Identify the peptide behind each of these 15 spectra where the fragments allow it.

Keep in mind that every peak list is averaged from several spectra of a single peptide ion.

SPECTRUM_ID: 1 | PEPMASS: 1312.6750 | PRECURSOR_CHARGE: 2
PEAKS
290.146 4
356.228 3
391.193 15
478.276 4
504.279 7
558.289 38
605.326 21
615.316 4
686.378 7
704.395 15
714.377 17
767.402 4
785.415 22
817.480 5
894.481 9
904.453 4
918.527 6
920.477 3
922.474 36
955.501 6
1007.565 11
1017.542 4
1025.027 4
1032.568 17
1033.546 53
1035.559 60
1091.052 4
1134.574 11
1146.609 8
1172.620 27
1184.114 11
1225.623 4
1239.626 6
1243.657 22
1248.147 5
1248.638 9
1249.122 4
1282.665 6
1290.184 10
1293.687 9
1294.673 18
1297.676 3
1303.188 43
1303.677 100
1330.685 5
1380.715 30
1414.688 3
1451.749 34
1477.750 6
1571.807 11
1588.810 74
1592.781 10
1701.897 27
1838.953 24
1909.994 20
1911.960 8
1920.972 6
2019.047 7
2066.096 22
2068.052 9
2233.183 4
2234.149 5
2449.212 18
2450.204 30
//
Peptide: KQVSDGVAHIHASFN[Deamidated]NTIVTITDR
Match confidence: high
Explained intensity: 52%
Marked peaks:
y(2)	290.146
b(3)	356.228
y(3)	391.193
y(4)	504.279
b(5)	558.289
y(5)	605.326
b(6)	615.316
y(6)-H2O	686.378
y(6)	704.395
b(7)	714.377
b(8)-H2O	767.402
b(8)	785.415
y(7)	817.480
a(9)	894.481
y(8)	918.527
y(16)++	920.477
b(9)	922.474
a(10)	1007.565
b(10)-H2O	1017.542
y(19)-H2O++	1025.027
y(9)	1032.568
b(10)	1035.559
b(11)	1172.620
b(23)++	1225.623
y(23)-H2O++	1239.626
b(12)	1243.657
y(23)++	1248.638
y(23)++ iso1	1249.122
y(11)	1294.673
prec-H2O++	1303.677
b(13)	1330.685
b(14)	1477.750
b(15)	1592.781
b(18)	1920.972
b(21)	2234.149

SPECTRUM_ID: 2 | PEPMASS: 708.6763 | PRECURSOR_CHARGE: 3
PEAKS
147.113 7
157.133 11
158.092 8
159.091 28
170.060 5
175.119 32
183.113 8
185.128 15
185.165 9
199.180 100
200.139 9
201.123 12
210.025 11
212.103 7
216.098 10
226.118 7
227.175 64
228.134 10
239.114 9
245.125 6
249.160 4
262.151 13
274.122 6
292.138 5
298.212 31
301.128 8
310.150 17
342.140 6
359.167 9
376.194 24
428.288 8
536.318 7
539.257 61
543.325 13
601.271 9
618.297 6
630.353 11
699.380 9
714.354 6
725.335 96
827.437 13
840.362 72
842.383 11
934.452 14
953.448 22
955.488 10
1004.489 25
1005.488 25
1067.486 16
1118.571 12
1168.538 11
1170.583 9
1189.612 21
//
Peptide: LLATHYQQTN[Deamidated]LDWYNSR
Match confidence: fairly high
Next best: LLATHYQQ[Deamidated]TNLDWYNSR, very low
Explained intensity: 67%
Marked peaks (best match):
internal-LA-CO	157.133
y(1)-NH3	158.092
Imm-W	159.091
y(1)	175.119
internal-LA	185.128
a(2)	199.180
b(2)	227.175
internal-TH	239.114
y(2)-NH3	245.125
y(2)	262.151
internal-ATH-H2O	292.138
b(3)	298.212
internal-HY	301.128
internal-ATH	310.150
y(3)-NH3	359.167
y(3)	376.194
b(5)	536.318
y(4)	539.257
b(6)	699.380
y(5)	725.335
b(7)	827.437
y(6)	840.362
y(7)	953.448

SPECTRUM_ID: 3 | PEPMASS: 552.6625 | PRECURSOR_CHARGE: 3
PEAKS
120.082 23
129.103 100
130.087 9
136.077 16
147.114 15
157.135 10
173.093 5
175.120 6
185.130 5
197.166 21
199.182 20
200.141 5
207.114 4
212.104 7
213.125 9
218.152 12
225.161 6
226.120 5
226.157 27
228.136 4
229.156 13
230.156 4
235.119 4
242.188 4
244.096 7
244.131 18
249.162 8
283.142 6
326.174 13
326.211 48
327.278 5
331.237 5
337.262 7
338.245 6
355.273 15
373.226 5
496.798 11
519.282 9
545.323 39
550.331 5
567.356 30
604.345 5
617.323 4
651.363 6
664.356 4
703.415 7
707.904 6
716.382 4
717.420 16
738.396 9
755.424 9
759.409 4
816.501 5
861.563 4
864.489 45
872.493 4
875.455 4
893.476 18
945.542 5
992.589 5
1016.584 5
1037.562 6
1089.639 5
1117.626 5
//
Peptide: KILPDPKFGSELLAK
Match confidence: high
Explained intensity: 53%
Marked peaks:
Imm-F	120.082
y(1)-H2O	129.103
y(1)-NH3	130.087
y(1)	147.114
y(2)-H2O	200.141
y(2)	218.152
b(2)-NH3	225.161
b(2)	242.188
internal-LPD	326.174
a(3)	327.278
y(3)	331.237
b(3)-H2O	337.262
b(3)-NH3	338.245
b(3)	355.273
internal-PKF	373.226
y(9)++	496.798
y(10)++	545.323
b(5)-NH3	550.331
b(5)	567.356
y(12)++	651.363
y(13)++	707.904
y(7)	717.420
y(8)	864.489
y(9)	992.589
y(10)	1089.639

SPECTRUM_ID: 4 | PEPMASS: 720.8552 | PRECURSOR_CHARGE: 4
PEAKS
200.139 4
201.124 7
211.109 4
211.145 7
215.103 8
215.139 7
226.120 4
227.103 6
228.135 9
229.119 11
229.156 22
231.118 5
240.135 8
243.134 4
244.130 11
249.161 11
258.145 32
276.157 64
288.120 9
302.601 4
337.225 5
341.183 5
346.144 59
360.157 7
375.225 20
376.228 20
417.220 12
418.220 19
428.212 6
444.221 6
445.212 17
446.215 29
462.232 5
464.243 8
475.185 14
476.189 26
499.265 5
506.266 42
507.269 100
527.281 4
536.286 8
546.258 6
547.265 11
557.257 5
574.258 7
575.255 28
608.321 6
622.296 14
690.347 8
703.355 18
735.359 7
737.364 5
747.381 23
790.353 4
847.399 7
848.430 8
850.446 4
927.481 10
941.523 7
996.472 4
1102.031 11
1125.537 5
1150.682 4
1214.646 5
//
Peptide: LFWQLPGVYSTAAGYTGGYTPNPTYR
Match confidence: low
Marked peaks:
y(4)	536.286
y(6)	747.381
y(7)	848.430
b(8)	941.523
y(10)	1125.537

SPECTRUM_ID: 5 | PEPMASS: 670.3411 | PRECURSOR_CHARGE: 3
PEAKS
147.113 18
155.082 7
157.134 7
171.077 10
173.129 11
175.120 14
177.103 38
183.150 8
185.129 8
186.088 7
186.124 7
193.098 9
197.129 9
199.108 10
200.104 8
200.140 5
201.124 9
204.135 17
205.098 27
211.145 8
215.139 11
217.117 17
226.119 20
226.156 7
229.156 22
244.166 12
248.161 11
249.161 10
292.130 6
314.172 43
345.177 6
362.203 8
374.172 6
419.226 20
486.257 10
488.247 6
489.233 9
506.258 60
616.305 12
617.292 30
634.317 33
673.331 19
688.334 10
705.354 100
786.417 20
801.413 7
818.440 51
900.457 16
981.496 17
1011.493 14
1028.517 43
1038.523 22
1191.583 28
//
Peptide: KPFEGNLNAGYLAQSGNTK
Match confidence: high
Explained intensity: 65%
Marked peaks:
y(1)	147.113
internal-LA-CO	157.134
internal-LA	185.129
internal-NA	186.088
internal-AQ	200.104
b(2)	226.156
y(2)	248.161
internal-AGY	292.130
y(3)-NH3	345.177
y(3)	362.203
internal-PFE	374.172
y(4)	419.226
b(9)++	486.257
y(5)-H2O	488.247
y(5)-NH3	489.233
y(5)	506.258
y(6)-H2O	616.305
y(6)-NH3	617.292
y(6)	634.317
b(6)	673.331
y(7)	705.354
b(7)	786.417
y(8)-NH3	801.413
y(8)	818.440
b(8)	900.457
y(9)	981.496
b(10)-NH3	1011.493
b(10)	1028.517
y(10)	1038.523
b(11)	1191.583

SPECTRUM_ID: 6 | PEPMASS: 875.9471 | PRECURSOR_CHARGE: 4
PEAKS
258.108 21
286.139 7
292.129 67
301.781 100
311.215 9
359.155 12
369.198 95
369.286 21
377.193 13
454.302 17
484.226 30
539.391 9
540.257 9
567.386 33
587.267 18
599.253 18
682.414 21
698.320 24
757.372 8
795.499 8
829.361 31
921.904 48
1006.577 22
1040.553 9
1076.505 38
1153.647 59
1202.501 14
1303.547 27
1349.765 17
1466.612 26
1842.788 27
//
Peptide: LLGLGIDLTQEPVPIVPAAHYTC[Carbamidomethyl]GGVMVDDHGR
Match confidence: fairly high
Explained intensity: 70%
Marked peaks:
internal-QE	258.108
internal-GID	286.139
internal-TQE	359.155
y(3)	369.198
internal-PAAH	377.193
b(5)	454.302
y(4)	484.226
a(6)	539.391
internal-PAAHY	540.257
b(6)	567.386
y(5)	599.253
b(7)	682.414
y(6)	698.320
b(8)	795.499
y(7)	829.361
y(17)++	921.904
y(20)++	1076.505
b(11)	1153.647
y(11)	1202.501
y(12)	1303.547
b(13)	1349.765
y(13)	1466.612
y(17)	1842.788

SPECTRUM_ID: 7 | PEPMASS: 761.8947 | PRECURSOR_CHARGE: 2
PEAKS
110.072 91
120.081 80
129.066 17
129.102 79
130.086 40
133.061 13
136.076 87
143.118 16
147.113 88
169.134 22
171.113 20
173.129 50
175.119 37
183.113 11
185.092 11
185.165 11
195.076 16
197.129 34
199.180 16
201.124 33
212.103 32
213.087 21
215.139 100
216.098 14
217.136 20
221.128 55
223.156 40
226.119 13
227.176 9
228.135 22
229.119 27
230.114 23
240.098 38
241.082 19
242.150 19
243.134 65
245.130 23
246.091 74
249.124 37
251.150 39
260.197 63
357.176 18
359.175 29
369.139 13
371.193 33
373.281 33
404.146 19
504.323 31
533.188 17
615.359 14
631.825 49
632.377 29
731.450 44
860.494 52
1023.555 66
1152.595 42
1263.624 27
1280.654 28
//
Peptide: LEQEYEVQMILK
Match confidence: high
Explained intensity: 55%
Marked peaks:
y(1)-H2O	129.102
y(1)-NH3	130.086
Imm-Y	136.076
y(1)	147.113
internal-IL-CO	199.180
internal-EV-CO	201.124
a(2)	215.139
internal-MI-CO	217.136
internal-IL	227.176
internal-VQ	228.135
internal-EV	229.119
b(2)	243.134
internal-MI	245.130
y(2)	260.197
internal-EVQ	357.176
internal-VQM	359.175
b(3)	371.193
y(3)	373.281
y(4)	504.323
y(5)-NH3	615.359
y(10)-H2O++	631.825
y(5)	632.377
y(6)	731.450
y(7)	860.494
y(8)	1023.555
y(9)	1152.595
y(10)	1280.654

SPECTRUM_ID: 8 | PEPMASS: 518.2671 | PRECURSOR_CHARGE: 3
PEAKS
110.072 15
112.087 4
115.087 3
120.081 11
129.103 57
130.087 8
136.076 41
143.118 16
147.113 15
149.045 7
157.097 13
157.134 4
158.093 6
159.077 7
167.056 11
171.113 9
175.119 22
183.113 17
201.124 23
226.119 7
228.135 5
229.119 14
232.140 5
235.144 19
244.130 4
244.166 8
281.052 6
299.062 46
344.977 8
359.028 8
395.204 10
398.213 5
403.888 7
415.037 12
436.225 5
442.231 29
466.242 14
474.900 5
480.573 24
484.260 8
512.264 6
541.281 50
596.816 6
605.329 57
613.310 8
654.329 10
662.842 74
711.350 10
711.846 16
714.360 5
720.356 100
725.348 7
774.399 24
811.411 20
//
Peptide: LDDKNRPTFAYGR
Match confidence: high
Explained intensity: 63%
Marked peaks:
Imm-R-NH3	112.087
Imm-F	120.081
Imm-Y	136.076
y(1)-NH3	158.093
y(1)	175.119
a(2)	201.124
b(2)	229.119
y(2)	232.140
internal-DK	244.130
y(3)	395.204
y(10)+++	403.888
y(11)+++	442.231
y(4)	466.242
y(12)+++	480.573
y(8)++	484.260
prec-H2O+++	512.264
y(9)++	541.281
y(10)-NH3++	596.816
y(10)++	605.329
y(5)	613.310
y(11)-NH3++	654.329
y(11)++	662.842
y(12)-H2O++	711.350
y(12)-NH3++	711.846
y(6)	714.360
y(12)++	720.356
y(7)	811.411

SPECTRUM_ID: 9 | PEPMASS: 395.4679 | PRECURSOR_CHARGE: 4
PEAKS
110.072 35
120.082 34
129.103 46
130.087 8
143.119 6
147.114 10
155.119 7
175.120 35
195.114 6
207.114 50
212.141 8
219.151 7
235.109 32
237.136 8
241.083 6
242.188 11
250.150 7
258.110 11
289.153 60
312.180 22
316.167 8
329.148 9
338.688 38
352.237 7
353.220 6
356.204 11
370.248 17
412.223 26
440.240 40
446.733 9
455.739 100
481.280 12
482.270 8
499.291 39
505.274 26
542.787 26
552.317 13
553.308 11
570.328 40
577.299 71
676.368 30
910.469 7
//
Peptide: KLQEAVSFVHQHR
Match confidence: high
Explained intensity: 84%
Marked peaks:
Imm-H	110.072
Imm-F	120.082
y(1)	175.120
internal-SF-CO	207.114
internal-SF	235.109
internal-VH	237.136
b(2)	242.188
b(4)++	250.150
internal-QE	258.110
y(4)++	289.153
y(2)	312.180
internal-QEA	329.148
y(5)++	338.688
b(3)-H2O	352.237
b(3)-NH3	353.220
b(3)	370.248
y(6)++	412.223
y(3)	440.240
y(7)-H2O++	446.733
y(7)++	455.739
b(4)-H2O	481.280
b(4)	499.291
y(8)++	505.274
b(5)-H2O	552.317
b(5)-NH3	553.308
b(5)	570.328
y(4)	577.299
y(5)	676.368
y(7)	910.469

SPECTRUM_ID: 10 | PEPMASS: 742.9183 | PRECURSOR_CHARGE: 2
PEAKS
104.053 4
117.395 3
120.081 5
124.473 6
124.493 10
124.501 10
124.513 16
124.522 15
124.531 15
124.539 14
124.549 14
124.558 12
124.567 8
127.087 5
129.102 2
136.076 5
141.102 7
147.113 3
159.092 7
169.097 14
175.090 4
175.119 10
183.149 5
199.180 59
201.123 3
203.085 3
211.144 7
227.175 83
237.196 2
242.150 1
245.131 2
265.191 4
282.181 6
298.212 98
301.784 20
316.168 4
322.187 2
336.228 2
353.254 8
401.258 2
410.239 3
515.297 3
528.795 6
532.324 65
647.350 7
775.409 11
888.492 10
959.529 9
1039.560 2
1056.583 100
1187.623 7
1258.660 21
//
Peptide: LIAMPALQDPIFR
Match confidence: high
Explained intensity: 75%
Marked peaks:
Imm-M	104.053
Imm-F	120.081
internal-PA-CO	141.102
internal-PA	169.097
internal-AM-CO	175.090
y(1)	175.119
internal-PI-CO	183.149
a(2)	199.180
internal-AM	203.085
internal-PI	211.144
b(2)	227.175
internal-LQ	242.150
internal-PAL	282.181
b(3)	298.212
internal-IAM	316.168
y(2)	322.187
internal-PALQ	410.239
y(4)-NH3	515.297
y(9)++	528.795
y(4)	532.324
y(5)	647.350
y(6)	775.409
y(7)	888.492
y(8)	959.529
y(9)-NH3	1039.560
y(9)	1056.583
y(10)	1187.623
y(11)	1258.660

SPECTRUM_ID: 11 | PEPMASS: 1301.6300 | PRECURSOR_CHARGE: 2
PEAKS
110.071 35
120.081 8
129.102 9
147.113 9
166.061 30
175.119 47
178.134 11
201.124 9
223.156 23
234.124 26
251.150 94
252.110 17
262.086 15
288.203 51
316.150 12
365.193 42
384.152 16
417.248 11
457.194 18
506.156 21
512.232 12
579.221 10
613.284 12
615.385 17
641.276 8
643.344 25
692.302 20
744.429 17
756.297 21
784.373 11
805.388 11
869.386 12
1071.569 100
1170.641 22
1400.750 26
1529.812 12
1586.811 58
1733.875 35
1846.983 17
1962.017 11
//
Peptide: LHNM[Oxidation]EDLFGEVMVPTEEVVEIR
Match confidence: high
Explained intensity: 82%
Marked peaks:
Imm-H	110.071
Imm-F	120.081
y(1)	175.119
a(2)	223.156
b(2)	251.150
internal-HN	252.110
internal-NM[Oxidation]	262.086
y(2)	288.203
b(3)	365.193
y(3)	417.248
internal-PTEE	457.194
internal-NM[Oxidation]ED	506.156
b(4)	512.232
a(5)	613.284
y(5)	615.385
b(5)	641.276
b(6)-CH4SO	692.302
y(6)	744.429
b(6)	756.297
b(7)-CH4SO	805.388
b(7)	869.386
y(9)	1071.569
y(10)	1170.641
y(12)	1400.750
y(13)	1529.812
y(14)	1586.811
y(15)	1733.875
y(16)	1846.983
y(17)	1962.017

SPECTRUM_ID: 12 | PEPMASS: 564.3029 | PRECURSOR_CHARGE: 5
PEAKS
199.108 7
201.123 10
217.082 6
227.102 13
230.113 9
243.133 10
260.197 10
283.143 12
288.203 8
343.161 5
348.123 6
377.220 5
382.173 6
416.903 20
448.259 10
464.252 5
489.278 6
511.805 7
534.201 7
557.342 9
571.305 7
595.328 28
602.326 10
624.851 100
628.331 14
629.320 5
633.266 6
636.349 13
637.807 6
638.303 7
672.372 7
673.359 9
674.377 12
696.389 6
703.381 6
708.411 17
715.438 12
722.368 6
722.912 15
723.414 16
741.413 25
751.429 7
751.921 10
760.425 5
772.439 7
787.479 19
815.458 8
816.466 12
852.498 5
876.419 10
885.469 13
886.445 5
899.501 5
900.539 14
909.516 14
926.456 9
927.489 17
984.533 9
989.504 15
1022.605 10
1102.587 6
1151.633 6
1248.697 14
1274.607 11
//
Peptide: LKAEEGIWMTDVPVPELGHNDLLIK
Match confidence: high
Explained intensity: 55%
Marked peaks:
internal-PE-CO	199.108
internal-TD	217.082
internal-PE	227.102
internal-EL	243.133
y(2)	260.197
internal-NDL	343.161
internal-MTD	348.123
y(11)+++	416.903
b(8)++	464.252
y(9)++	511.805
internal-WMTD	534.201
b(5)	571.305
y(11)++	624.851
b(6)	628.331
b(11)++	637.807
b(11)++ iso1	638.303
y(12)++	674.377
y(6)	715.438
y(13)++	722.912
b(7)-H2O	723.414
b(7)	741.413
y(14)++	772.439
y(7)	852.498
a(8)	899.501
y(8)	909.516
b(8)	927.489
y(9)	1022.605
y(10)	1151.633
y(11)	1248.697
b(11)	1274.607

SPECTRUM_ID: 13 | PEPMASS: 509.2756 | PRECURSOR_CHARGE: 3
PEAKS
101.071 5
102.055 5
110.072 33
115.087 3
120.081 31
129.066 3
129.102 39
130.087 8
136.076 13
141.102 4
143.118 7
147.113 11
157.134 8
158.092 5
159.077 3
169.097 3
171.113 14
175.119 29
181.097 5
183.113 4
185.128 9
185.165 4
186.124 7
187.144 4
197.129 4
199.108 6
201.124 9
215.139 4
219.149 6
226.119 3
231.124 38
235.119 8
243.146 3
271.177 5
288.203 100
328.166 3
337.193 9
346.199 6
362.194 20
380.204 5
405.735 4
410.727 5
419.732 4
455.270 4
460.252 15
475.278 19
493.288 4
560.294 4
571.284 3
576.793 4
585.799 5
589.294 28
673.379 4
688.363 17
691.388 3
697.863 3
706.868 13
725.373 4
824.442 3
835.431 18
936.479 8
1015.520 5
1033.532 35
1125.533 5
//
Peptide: LGGKHPTFVEGDIR
Match confidence: high
Explained intensity: 67%
Marked peaks:
Imm-E	102.055
Imm-H	110.072
Imm-F	120.081
a(2)	143.118
y(1)-NH3	158.092
b(2)	171.113
y(1)	175.119
internal-PT-H2O	181.097
internal-GK	186.124
internal-PT	199.108
internal-HP	235.119
internal-GGK	243.146
y(2)-NH3	271.177
y(2)	288.203
b(7)-H2O++	337.193
b(7)++	346.199
internal-GGKH	380.204
b(8)-H2O++	410.727
b(8)++	419.732
y(4)	460.252
b(5)-H2O	475.278
b(5)	493.288
y(5)-H2O	571.284
y(10)-H2O++	576.793
y(10)++	585.799
y(5)	589.294
b(7)-H2O	673.379
y(6)	688.363
b(7)	691.388
y(13)-H2O++	697.863
y(13)++	706.868
y(7)	835.431
y(8)	936.479
y(9)-H2O	1015.520
y(9)	1033.532

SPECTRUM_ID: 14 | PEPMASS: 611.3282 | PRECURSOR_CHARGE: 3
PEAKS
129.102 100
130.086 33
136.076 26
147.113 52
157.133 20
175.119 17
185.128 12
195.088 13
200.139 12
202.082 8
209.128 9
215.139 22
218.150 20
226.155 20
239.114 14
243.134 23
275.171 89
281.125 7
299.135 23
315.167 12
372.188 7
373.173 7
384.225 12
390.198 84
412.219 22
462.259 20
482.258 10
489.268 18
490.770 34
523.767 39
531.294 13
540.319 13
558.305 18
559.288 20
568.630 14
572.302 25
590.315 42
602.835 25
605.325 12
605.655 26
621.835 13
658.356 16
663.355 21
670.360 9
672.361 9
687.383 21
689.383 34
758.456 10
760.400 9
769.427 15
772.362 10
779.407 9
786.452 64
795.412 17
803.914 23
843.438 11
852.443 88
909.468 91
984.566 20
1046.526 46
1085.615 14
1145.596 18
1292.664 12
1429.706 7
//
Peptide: KPSNLFVHGYVTVN[Deamidated]GAK
Match confidence: high
Explained intensity: 85%
Marked peaks:
y(1)-H2O	129.102
y(1)-NH3	130.086
Imm-Y	136.076
y(1)	147.113
internal-HG	195.088
y(2)-H2O	200.139
internal-SN	202.082
b(2)-NH3	209.128
y(2)	218.150
b(2)	226.155
y(3)	275.171
internal-PSN-H2O	281.125
internal-PSN	299.135
internal-SNL	315.167
y(4)-H2O	372.188
y(4)-NH3	373.173
y(4)	390.198
internal-PSNL	412.219
b(8)++	462.259
b(9)-NH3++	482.258
y(5)	489.268
b(9)++	490.770
y(10)++	523.767
b(5)	540.319
internal-PSNLF	559.288
y(16)+++	568.630
b(10)++	572.302
y(6)	590.315
prec-H2O+++	605.325
prec-NH3+++	605.655
b(11)++	621.835
internal-PSNLFV	658.356
b(12)-H2O++	663.355
b(6)-NH3	670.360
b(12)++	672.361
b(6)	687.383
y(7)	689.383
a(7)	758.456
y(14)++	760.400
b(7)-NH3	769.427
b(14)++	779.407
b(7)	786.452
y(15)++	803.914
b(16)++	843.438
y(8)	852.443
y(9)	909.468
y(10)	1046.526
y(11)	1145.596
y(12)	1292.664

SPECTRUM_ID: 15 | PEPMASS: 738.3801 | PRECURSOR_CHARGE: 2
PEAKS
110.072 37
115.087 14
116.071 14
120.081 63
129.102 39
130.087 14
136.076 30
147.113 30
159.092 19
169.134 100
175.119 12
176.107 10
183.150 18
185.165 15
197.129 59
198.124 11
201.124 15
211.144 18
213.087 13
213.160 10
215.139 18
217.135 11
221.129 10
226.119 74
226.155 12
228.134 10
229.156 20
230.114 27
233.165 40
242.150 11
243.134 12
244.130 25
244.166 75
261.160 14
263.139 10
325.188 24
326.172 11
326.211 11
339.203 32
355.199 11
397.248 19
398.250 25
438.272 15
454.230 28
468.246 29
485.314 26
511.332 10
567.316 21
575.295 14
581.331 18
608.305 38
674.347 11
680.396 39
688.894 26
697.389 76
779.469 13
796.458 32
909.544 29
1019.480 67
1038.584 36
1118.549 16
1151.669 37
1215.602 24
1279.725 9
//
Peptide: LFPVSDEINWQK
Match confidence: fairly high
Explained intensity: 23%
Marked peaks:
Imm-F	120.081
y(1)-H2O	129.102
y(1)-NH3	130.087
y(1)	147.113
Imm-W	159.092
a(2)	233.165
b(2)	261.160
y(4)	575.295
y(10)++	608.305
y(8)	1019.480
y(9)	1118.549
y(10)	1215.602

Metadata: Organism(s): Escherichia coli. Fragmentation: HCD.